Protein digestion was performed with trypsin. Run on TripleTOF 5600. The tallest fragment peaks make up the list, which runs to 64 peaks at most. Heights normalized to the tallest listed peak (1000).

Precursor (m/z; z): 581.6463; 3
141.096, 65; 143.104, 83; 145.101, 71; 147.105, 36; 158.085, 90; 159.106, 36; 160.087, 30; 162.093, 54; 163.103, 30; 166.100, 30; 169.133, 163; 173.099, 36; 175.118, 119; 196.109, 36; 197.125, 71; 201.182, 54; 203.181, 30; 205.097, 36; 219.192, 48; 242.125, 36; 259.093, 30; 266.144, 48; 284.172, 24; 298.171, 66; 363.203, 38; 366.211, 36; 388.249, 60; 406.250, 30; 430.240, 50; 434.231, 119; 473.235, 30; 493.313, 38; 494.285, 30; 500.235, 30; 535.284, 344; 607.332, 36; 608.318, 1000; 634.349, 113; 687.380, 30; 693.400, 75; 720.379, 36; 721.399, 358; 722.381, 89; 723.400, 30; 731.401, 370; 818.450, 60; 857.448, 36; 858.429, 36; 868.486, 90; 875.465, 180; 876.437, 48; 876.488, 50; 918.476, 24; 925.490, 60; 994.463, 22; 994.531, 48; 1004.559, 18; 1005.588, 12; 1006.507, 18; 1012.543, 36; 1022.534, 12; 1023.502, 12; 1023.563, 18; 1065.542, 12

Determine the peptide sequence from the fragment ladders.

The uncharged mass of the precursor at m/z 581.6463 (3+) is 1741.917 Da.

y series | from C-terminus | start H2O + H+ (19.018):
y1 175.118: +156.100 = R
y3 363.203: +188.085 = possibly S + T
y4 434.231: +71.028 = A
y5 535.284: +101.053 = T
y6 634.349: +99.065 = V
y7 731.401: +97.052 = P
y8 818.450: +87.049 = S
y9 875.465: +57.015 = G
y10 1022.534: +147.069 = F
End of the y ladder to MH+: 720.39 = an unread stretch

b series, read from the N-terminus, starting from a proton (1.007):
b? 608.318: +607.311 = an unread stretch
b? 721.399: +113.081 = L/I
b? 868.486: +147.087 = F
b? 925.490: +57.004 = G

These steps get as far as [gap 607.311]LFGSPVTA[gap 188.085]R, leaving the gaps open. Read L as L or I.

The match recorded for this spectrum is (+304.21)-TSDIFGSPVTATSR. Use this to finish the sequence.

(+304.21)-TSD accounts for the 607.311 gap (calc. 607.312).
TS accounts for the 188.085 gap (calc. 188.080).
Total: 1741.915 Da calculated, 1741.917 Da from the precursor.

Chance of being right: 99%
Ions assigned: y3-H2O++ 173.099 | y1+ 175.118 | internal-FG 205.097 | y3+ 363.203 | y7++ 366.211 | y4+ 434.231 | y5+ 535.284 | b3+ 608.318 | y6+ 634.349 | b4+ 721.399 | y7+ 731.401 | y8+ 818.450 | y9-H2O+ 857.448 | y9-NH3+ 858.429 | b5+ 868.486 | y9+ 875.465 | b6+ 925.490 | b7-H2O+ 994.531 | b7+ 1012.543 | y10+ 1022.534